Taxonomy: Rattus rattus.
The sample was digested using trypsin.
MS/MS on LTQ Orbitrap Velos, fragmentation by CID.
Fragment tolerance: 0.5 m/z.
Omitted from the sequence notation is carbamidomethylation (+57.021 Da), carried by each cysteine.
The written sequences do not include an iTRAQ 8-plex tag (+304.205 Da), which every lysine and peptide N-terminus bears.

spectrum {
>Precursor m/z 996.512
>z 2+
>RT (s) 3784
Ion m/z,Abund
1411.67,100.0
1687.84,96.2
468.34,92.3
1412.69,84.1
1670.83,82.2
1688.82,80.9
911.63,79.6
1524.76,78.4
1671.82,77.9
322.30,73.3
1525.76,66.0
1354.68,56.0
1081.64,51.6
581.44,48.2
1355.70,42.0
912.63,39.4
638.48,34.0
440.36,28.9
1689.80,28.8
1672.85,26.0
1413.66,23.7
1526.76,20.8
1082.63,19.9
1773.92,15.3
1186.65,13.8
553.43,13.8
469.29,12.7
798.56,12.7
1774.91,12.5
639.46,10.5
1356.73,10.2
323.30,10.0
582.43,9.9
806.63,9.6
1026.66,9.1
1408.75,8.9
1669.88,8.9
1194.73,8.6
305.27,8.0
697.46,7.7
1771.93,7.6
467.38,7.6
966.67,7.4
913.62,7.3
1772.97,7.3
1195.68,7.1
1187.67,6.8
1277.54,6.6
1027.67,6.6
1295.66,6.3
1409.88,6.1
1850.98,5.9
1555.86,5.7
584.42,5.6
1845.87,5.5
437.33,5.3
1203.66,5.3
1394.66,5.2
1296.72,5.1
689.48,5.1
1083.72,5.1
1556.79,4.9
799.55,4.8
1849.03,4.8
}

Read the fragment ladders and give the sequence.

Precursor m/z = 996.512, charge = 2+, neutral mass = 1991.009 Da.

For the y series, read from the C-terminus and start from water plus a proton (19.018):
y2 322.30: +303.28 = possibly F + R, or M(+15.99) + R
y3 437.33: +115.03 = D
y4 584.42: +147.09 = F
y5 697.46: +113.04 = L/I
y6 798.56: +101.10 = T
y7 911.63: +113.07 = L/I
y8 1026.66: +115.03 = D
y9 1186.65: +159.99 = C(+57.02)
y11 1354.68: +168.03 = possibly A + P
y12 1411.67: +56.99 = G
y13 1524.76: +113.09 = L/I
From the last y ion to the intact peptide (MH+): 467.26 = Y with the terminal +304.21

b series read N-terminus first; origin at a proton (1.007):
b1 468.34: +467.33 = Y with the terminal +304.21
b2 581.44: +113.10 = L/I
b3 638.48: +57.04 = G
b5 806.63: +168.15 = possibly A + P
b6 966.67: +160.04 = C(+57.02)
b7 1081.64: +114.97 = D
b8 1194.73: +113.09 = L/I
b9 1295.66: +100.93 = T
b10 1408.75: +113.09 = L/I
b11 1555.86: +147.11 = F
b12 1670.83: +114.97 = D
MH+ - H2O - last b ion: 303.18 = possibly F + R, or M(+15.99) + R

Sequence with mass gaps: YLG<168.15>CDLTLFD<303.28>. L stands for leucine or isoleucine, which have the same mass.

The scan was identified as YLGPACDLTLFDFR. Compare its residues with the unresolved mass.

PA weighs 168.090, for the gap of 168.15.
FR weighs 303.170, for the gap of 303.28.
The peptide's calculated mass is 1991.013 Da.

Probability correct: 99%
Annotated peaks: y2-17 (305.27), y2 (322.30), y3 (437.33), a1 (440.36), b1 (468.34), b1+i (469.29), a2 (553.43), b2 (581.44), b2+i (582.43), y4 (584.42), b3 (638.48), b3+i (639.46), y5 (697.46), y6 (798.56), y6+i (799.55), b5 (806.63), y7 (911.63), y7+i (912.63), b6 (966.67), y8 (1026.66), y8+i (1027.67), b7 (1081.64), b7+i (1082.63), y9 (1186.65), y9+i (1187.67), b8 (1194.73), b8+i (1195.68), b9 (1295.66), b9+i (1296.72), y11 (1354.68), y11+i (1355.70), y12-17 (1394.66), b10 (1408.75), b10+i (1409.88), y12 (1411.67), y12+i (1412.69), y13 (1524.76), y13+i (1525.76), b11 (1555.86), b11+i (1556.79), b12 (1670.83), b12+i (1671.82)